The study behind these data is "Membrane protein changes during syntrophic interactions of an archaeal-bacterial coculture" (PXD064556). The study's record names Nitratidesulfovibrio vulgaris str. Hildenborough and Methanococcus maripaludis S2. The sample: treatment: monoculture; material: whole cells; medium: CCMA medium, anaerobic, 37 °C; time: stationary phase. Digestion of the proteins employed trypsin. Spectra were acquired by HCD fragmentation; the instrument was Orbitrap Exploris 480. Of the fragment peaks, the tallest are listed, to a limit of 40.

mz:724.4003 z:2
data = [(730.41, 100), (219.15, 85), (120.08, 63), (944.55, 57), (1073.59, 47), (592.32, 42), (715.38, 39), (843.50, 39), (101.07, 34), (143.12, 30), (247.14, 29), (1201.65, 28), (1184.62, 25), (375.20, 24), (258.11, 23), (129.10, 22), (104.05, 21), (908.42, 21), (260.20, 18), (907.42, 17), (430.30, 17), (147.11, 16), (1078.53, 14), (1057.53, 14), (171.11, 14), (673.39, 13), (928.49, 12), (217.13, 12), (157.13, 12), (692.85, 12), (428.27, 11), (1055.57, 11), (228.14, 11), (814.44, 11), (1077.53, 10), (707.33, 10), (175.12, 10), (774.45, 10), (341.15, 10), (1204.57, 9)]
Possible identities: {"FVQETIGNEGILK": 0.80, "FVQETLGNEGILK": 0.20}
Measured neutral mass: 1446.786 Da
Peak assignments (best match): 101.07 (Q immonium) | 120.08 (F immonium) | 129.10 (y1-H2O) | 143.12 (IG-CO internal) | 147.11 (y1) | 171.11 (IG internal) | 219.15 (a2) | 228.14 (VQ internal) | 247.14 (b2) | 258.11 (QE internal) | 260.20 (y2) | 375.20 (b3) | 430.30 (y4) | 592.32 (y11-H2O++) | 673.39 (y6) | 730.41 (y7) | 843.50 (y8) | 944.55 (y9) | 1055.57 (y10-H2O) | 1073.59 (y10) | 1184.62 (y11-NH3) | 1201.65 (y11)